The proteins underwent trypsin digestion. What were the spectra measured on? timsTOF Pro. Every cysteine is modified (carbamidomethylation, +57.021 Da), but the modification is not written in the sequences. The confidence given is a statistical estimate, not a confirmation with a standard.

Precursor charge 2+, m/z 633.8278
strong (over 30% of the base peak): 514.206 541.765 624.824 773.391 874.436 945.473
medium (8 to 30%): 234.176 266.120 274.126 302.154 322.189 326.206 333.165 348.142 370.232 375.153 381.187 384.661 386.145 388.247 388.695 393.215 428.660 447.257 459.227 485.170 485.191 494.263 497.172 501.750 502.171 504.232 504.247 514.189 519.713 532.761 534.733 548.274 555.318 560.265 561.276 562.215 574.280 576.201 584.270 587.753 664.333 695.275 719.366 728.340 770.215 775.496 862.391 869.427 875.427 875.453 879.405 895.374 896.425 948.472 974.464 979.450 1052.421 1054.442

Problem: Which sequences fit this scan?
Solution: IAHATPQCQIK [99%]

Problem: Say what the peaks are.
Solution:
y3 388.25
y4 548.27
y6 773.39
y7 874.44
y8 945.47
y9^2 541.77
b3 322.19
b4 393.22
b5 494.26
b7 719.37
b8 879.41
b9^2 504.25
y9-H2O^2 532.76
b8-NH3 862.39
prec-H2O^2 624.82
int(AHAT) 381.19
int(PQC) 386.15
int(PQCQ) 514.21

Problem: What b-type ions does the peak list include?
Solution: b3, b4, b5, b7, b8 and b9.

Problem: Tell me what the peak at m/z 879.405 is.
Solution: That peak, m/z 879.405, is b8: the first 8 residues (IAHATPQC), charge 1+.

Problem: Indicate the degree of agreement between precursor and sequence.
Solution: Against the calculated m/z of 633.8348, the error is -11.0 ppm.

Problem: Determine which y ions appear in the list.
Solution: y3, y4, y6, y7, y8 and y9.